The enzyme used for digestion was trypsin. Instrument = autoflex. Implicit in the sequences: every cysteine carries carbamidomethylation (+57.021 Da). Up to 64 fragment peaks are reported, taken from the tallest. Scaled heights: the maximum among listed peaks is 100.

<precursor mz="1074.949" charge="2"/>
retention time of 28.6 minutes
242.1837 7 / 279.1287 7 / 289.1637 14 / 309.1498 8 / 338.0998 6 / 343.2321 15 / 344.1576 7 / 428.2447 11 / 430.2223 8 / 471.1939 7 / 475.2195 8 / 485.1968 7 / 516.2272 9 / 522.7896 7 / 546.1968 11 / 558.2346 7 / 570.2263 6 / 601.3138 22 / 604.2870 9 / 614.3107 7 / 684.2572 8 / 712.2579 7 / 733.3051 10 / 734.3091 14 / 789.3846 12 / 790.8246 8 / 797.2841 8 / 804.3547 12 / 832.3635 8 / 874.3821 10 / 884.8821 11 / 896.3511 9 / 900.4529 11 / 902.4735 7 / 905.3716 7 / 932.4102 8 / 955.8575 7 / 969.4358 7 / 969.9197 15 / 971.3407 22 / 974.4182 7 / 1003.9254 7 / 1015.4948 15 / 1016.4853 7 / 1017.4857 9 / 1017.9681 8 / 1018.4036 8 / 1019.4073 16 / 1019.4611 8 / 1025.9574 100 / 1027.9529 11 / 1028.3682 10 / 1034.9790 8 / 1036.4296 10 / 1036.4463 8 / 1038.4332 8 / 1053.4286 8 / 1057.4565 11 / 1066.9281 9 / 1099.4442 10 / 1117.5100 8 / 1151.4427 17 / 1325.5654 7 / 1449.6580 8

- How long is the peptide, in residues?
  Its length is 18 residues.

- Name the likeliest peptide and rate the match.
  LKTEEGEIDYS(ph)AEEGENR 0.99

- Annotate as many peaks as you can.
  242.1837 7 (b2+) / 279.1287 7 (?) / 289.1637 14 (y2+) / 309.1498 8 (?) / 338.0998 6 (?) / 343.2321 15 (b3+) / 344.1576 7 (?) / 428.2447 11 (?) / 430.2223 8 (?) / 471.1939 7 (?) / 475.2195 8 (y4+) / 485.1968 7 (?) / 516.2272 9 (?) / 522.7896 7 (?) / 546.1968 11 (?) / 558.2346 7 (?) / 570.2263 6 (?) / 601.3138 22 (b5+) / 604.2870 9 (?) / 614.3107 7 (?) / 684.2572 8 (?) / 712.2579 7 (?) / 733.3051 10 (y6+) / 734.3091 14 (?) / 789.3846 12 (?) / 790.8246 8 (?) / 797.2841 8 (?) / 804.3547 12 (y7+) / 832.3635 8 (?) / 874.3821 10 (?) / 884.8821 11 (?) / 896.3511 9 (?) / 900.4529 11 (b8+) / 902.4735 7 (?) / 905.3716 7 (y16-H3PO4++) / 932.4102 8 (?) / 955.8575 7 (?) / 969.4358 7 (y17-H3PO4++) / 969.9197 15 (?) / 971.3407 22 (y8+) / 974.4182 7 (?) / 1003.9254 7 (?) / 1015.4948 15 (b9+) / 1016.4853 7 (?) / 1017.4857 9 (?) / 1017.9681 8 (?) / 1018.4036 8 (y17++) / 1019.4073 16 (?) / 1019.4611 8 (?) / 1025.9574 100 (parent-H3PO4++) / 1027.9529 11 (?) / 1028.3682 10 (?) / 1034.9790 8 (?) / 1036.4296 10 (y9-H3PO4+) / 1036.4463 8 (?) / 1038.4332 8 (?) / 1053.4286 8 (?) / 1057.4565 11 (?) / 1066.9281 9 (?) / 1099.4442 10 (?) / 1117.5100 8 (?) / 1151.4427 17 (y10-H3PO4+) / 1325.5654 7 (?) / 1449.6580 8 (?)

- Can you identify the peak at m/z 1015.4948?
  The peak at m/z 1015.4948 belongs to b9+, i.e. the first 9 residues (LKTEEGEID), charge 1+.